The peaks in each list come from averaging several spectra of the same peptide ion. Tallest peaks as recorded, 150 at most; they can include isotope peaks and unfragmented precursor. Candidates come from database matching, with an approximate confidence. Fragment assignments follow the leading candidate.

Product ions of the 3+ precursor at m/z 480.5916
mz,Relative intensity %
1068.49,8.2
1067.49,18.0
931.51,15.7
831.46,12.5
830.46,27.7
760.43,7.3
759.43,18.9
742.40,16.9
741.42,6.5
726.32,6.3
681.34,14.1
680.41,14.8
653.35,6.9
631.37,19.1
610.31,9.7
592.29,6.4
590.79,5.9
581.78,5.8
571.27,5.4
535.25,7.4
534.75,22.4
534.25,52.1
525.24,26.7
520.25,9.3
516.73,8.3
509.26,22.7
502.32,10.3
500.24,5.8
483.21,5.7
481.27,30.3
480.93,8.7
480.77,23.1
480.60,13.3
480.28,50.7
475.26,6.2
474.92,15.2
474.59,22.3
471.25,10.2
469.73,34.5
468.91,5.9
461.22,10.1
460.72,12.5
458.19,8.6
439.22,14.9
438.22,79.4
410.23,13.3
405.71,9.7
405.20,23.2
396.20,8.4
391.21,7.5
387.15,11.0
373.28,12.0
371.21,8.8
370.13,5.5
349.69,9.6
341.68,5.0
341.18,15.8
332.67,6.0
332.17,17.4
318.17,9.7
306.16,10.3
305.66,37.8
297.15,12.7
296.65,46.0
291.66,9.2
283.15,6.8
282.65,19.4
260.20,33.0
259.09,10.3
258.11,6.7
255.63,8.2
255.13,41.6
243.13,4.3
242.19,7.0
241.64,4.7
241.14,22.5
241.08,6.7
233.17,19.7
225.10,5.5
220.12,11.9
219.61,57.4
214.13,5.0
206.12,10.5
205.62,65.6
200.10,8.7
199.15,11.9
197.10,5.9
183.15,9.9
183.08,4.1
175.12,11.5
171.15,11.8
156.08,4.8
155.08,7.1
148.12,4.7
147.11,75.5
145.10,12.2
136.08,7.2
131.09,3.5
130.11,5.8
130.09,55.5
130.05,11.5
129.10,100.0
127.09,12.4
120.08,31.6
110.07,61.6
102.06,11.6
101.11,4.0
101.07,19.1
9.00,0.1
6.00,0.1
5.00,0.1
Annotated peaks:
- y1 +K, 147.11
- y2 +L, 260.20
- y3 +I, 373.28
- y4 +E, 502.32
- y5 +E, 631.37
- y6 +Q, 759.43
- y7 +A, 830.46
- y8 +T, 931.51
- b2 +GR, 214.13
- b4 +SH, 438.22
- b4^2+, 219.61
- b5 +A, 509.26
- b5^2+, 255.13
- b6 +T, 610.31
- b6^2+, 305.66
- b7^2+ +A, 341.18
- b8^2+ +Q, 405.20
- b9^2+ +E, 469.73
- b10 +E, 1067.49
- b10^2+, 534.25
- b11^2+ +I, 590.79
- y1-H2O, 129.10
- y1-NH3, 130.09
- y2-H2O, 242.19
- y6-H2O, 741.42
- y6-NH3, 742.40
- y6-H2O^2+, 371.21
- b2-NH3, 197.10
- b3-H2O, 283.15
- b6-H2O, 592.29
- b6-H2O^2+, 296.65
- b7-H2O^2+, 332.17
- b8-H2O^2+, 396.20
- b9-H2O^2+, 460.72
- b10-H2O^2+, 525.24
- b11-H2O^2+, 581.78
- a4, 410.23
- a5, 481.27
- p-H2O^3+, 474.59
- p^3+, 480.60
- internal AQ, 200.10
- internal SH, 225.10
- internal EE-H2O, 241.08
- internal EI, 243.13
- internal QE, 258.11
- internal EE, 259.09
- internal QEE, 387.15
- internal AQEE, 458.19
- internal QEEI, 500.24
- imm Q, 101.07
- imm K, 101.11
- imm E, 102.06
- imm H, 110.07
- y1-H2O iso1, 130.11
- y1-NH3 iso1, 131.09
- y1 iso1, 148.12
- b4^2+ iso1, 220.12
- b5^2+ iso1, 255.63
- b6-H2O^2+ iso1, 297.15
- b6^2+ iso1, 306.16
- b7-H2O^2+ iso1, 332.67
- b7^2+ iso1, 341.68
- b8^2+ iso1, 405.71
- b4 iso1, 439.22
- b9-H2O^2+ iso1, 461.22
- p-H2O^3+ iso1, 474.92
- p-H2O^3+ iso2, 475.26
- p^3+ iso1, 480.93
- b10^2+ iso1, 534.75
- b10^2+ iso2, 535.25
- y6 iso1, 760.43
- y7 iso1, 831.46
- b10 iso1, 1068.49
Peptide call: GRSHATAQEEILK
Chance of being right: 0.99
Calculated monoisotopic mass: 1438.7528 Da; Protein: RNA polymerase sigma factor RpoD (rpoD, P00579); Position in protein: 239-251

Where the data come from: The sample under study is from Escherichia coli. Precursors were fragmented using HCD.